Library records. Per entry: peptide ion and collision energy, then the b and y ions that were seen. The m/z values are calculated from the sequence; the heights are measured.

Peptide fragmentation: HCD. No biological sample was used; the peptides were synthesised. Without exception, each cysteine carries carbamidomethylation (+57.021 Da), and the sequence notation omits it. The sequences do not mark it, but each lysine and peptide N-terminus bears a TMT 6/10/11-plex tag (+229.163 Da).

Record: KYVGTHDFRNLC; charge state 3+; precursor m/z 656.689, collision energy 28
179.048 (240) [y1]
292.133 (10) [y2]
294.218 (50) [b1^2]
375.749 (60) [b2^2]
425.284 (140) [b3^2]
453.794 (40) [b4^2]
481.219 (40) [y7^2]
504.318 (70) [b5^2]
572.848 (70) [b6^2]
587.428 (10) [b1]
630.361 (1000) [b7^2]
703.895 (20) [b8^2]
709.345 (490) [y5]
824.372 (40) [y6]
838.967 (10) [b10^2]
961.431 (20) [y7]
1007.629 (10) [b5]
1119.500 (40) [y9]
1218.568 (10) [y10]

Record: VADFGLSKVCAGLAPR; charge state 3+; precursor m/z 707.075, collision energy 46
175.119 (410) [y1]
272.172 (400) [y2]
329.239 (560) [b1]
343.209 (130) [y3]
400.276 (250) [b2]
456.293 (50) [y4]
513.314 (130) [y5]
515.303 (1000) [b3]
584.352 (140) [y6]
600.858 (20) [y9^2]
638.887 (160) [b8^2]
644.374 (30) [y10^2]
662.371 (140) [b4]
688.421 (60) [b9^2]
719.393 (370) [b5]
729.427 (20) [y12^2]
744.382 (160) [y7]
768.436 (60) [b10^2]
802.961 (40) [y13^2]
803.955 (50) [b11^2]
832.477 (240) [b6]
843.451 (120) [y8]
860.474 (20) [y14^2]
919.509 (80) [b7]
1200.708 (10) [y9]
1287.740 (40) [y10]
1457.846 (20) [y12]
1790.979 (10) [y15]

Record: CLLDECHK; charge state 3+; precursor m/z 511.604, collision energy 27
257.171 (830) [y2^2]
337.186 (820) [y3^2]
376.276 (1000) [y1]
390.201 (70) [b1]
401.708 (740) [y4^2]
459.221 (160) [y5^2]
503.285 (280) [b2]
513.335 (810) [y2]
572.305 (50) [y7^2]
579.268 (200) [b7^2]
616.369 (270) [b3]
673.365 (160) [y3]
731.396 (860) [b4]
860.439 (660) [b5]
917.435 (50) [y5]
1020.469 (340) [b6]

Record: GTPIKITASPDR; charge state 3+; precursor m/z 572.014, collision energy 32
175.119 (625) [y1]
478.321 (125) [b5^2]
534.863 (125) [b6^2]
585.387 (125) [b7^2]
620.905 (125) [b8^2]
663.901 (250) [y10^2]
664.421 (500) [b9^2]
770.461 (1000) [b11^2]

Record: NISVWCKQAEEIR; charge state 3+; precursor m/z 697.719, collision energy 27
175.119 (280) [y1]
288.203 (930) [y2]
344.213 (140) [b1]
417.246 (120) [y3]
457.297 (100) [b2]
544.329 (90) [b3]
546.288 (20) [y4]
551.825 (30) [y7^2]
617.325 (50) [y5]
631.840 (50) [y8^2]
643.398 (150) [b4]
673.886 (110) [b7^2]
724.880 (110) [y9^2]
737.916 (140) [b8^2]
745.384 (30) [y6]
773.434 (100) [b9^2]
817.930 (140) [y11^2]
829.477 (40) [b5]
837.956 (250) [b10^2]
874.472 (100) [y12^2]
902.477 (1000) [b11^2]
959.019 (210) [b12^2]
989.508 (20) [b6]

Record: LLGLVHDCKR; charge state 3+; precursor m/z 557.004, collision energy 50
175.119 (490) [y1]
266.692 (10) [y2^2]
343.254 (570) [b1]
346.707 (120) [y3^2]
404.221 (20) [y4^2]
431.789 (10) [b6^2]
456.338 (310) [b2]
472.750 (30) [y5^2]
489.303 (10) [b7^2]
513.360 (1000) [b3]
532.377 (20) [y2]
607.337 (20) [y8^2]
626.444 (420) [b4]
692.407 (90) [y3]
725.512 (120) [b5]
807.434 (50) [y4]
944.493 (50) [y5]
1043.562 (20) [y6]

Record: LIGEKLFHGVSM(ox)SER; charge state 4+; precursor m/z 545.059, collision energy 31
175.119 (130) [y1]
304.162 (10) [y2]
313.134 (30) [y5^2]
343.254 (30) [b1]
391.194 (40) [y3]
456.338 (20) [b2]
459.709 (180) [y8^2]
466.295 (300) [b8^3]
485.303 (500) [b9^3]
500.334 (340) [b5^2]
512.612 (20) [y11^3]
513.360 (20) [b3]
518.325 (210) [b10^3]
533.243 (20) [y9^2]
538.229 (20) [y4]
547.336 (70) [b11^3]
556.876 (510) [b6^2]
596.348 (20) [b12^3]
612.328 (10) [y14^3]
625.261 (260) [y5]
625.359 (20) [b13^3]
630.410 (1000) [b7^2]
642.402 (40) [b4]
668.373 (40) [b14^3]
698.939 (130) [b8^2]
724.329 (90) [y6]
727.450 (40) [b9^2]
781.351 (350) [y7]
918.410 (70) [y8]
1065.478 (10) [y9]

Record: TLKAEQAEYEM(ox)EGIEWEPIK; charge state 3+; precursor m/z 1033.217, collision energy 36
293.710 (20) [y3^2]
331.218 (40) [b1]
376.276 (380) [y1]
401.284 (20) [b3^2]
436.802 (10) [b4^2]
444.302 (20) [b2]
489.360 (60) [y2]
501.323 (100) [b5^2]
565.353 (120) [b6^2]
586.413 (1000) [y3]
600.871 (110) [b7^2]
665.393 (360) [b8^2]
715.455 (200) [y4]
746.924 (180) [b9^2]
801.560 (40) [b3]
811.445 (300) [b10^2]
872.597 (30) [b4]
884.963 (60) [b11^2]
901.534 (200) [y5]
949.484 (70) [b12^2]
977.995 (130) [b13^2]
1030.577 (190) [y6]
1034.537 (160) [b14^2]
1099.059 (40) [b15^2]
1129.698 (60) [b6]
1143.661 (40) [y7]
1200.683 (110) [y8]
1329.778 (110) [b8]
1492.841 (50) [b9]
1621.884 (40) [b10]

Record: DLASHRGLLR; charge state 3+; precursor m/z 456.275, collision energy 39
175.119 (1000) [y1]
288.203 (80) [y2]
307.708 (70) [y5^2]
345.197 (380) [b1]
376.238 (70) [y6^2]
377.208 (40) [b5^2]
401.287 (40) [y3]
419.754 (40) [y7^2]
455.259 (140) [b6^2]
458.309 (530) [y4]
483.770 (110) [b7^2]
511.815 (670) [y9^2]
529.318 (320) [b3]
540.312 (300) [b8^2]
596.854 (230) [b9^2]
616.350 (340) [b4]
753.409 (40) [b5]

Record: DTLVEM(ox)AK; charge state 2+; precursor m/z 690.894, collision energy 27
345.197 (188) [b1]
376.276 (188) [y1]
446.245 (62) [b2]
447.313 (62) [y2]
559.329 (188) [b3]
594.348 (62) [y3]
658.397 (1000) [b4]
723.391 (125) [y4]
787.440 (125) [b5]
822.459 (125) [y5]

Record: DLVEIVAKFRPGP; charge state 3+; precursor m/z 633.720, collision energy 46
116.071 (30) [y1]
173.092 (20) [y2]
345.197 (910) [b1]
426.246 (470) [y4]
458.281 (630) [b2]
501.308 (50) [y7^2]
550.843 (50) [y8^2]
557.350 (560) [b3]
573.314 (160) [y5]
607.385 (90) [y9^2]
663.924 (210) [b8^2]
671.906 (60) [y10^2]
686.392 (1000) [b4]
721.440 (60) [y11^2]
737.458 (70) [b9^2]
777.982 (60) [y12^2]
799.476 (350) [b5]
898.545 (190) [b6]
930.572 (60) [y6]
969.582 (120) [b7]
1001.609 (140) [y7]
1100.678 (170) [y8]
1213.762 (50) [y9]
1342.804 (70) [y10]
1441.873 (30) [y11]

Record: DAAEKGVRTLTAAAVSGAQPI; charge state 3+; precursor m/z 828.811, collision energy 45
132.102 (80) [y1]
229.155 (1000) [y2]
345.197 (180) [b1]
416.234 (60) [b2]
487.271 (80) [b3]
515.800 (30) [b6^2]
565.335 (30) [b7^2]
616.314 (50) [b4]
643.385 (30) [b8^2]
693.909 (20) [b9^2]
750.451 (20) [b10^2]
800.975 (100) [b11^2]
836.493 (210) [b12^2]
872.012 (300) [b13^2]
907.530 (170) [b14^2]
957.065 (30) [b15^2]
973.572 (20) [b5]
1000.581 (20) [b16^2]
1029.091 (20) [b17^2]
1129.662 (20) [b7]

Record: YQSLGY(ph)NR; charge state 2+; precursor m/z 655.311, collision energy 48
175.119 (1000) [y1]
289.162 (150) [y2]
393.234 (660) [b1]
521.292 (670) [b2]
532.192 (40) [y3]
589.213 (190) [y4]
608.324 (680) [b3]
702.297 (110) [y5]
721.408 (170) [b4]
778.430 (370) [b5]
789.329 (140) [y6]
1021.459 (20) [b6]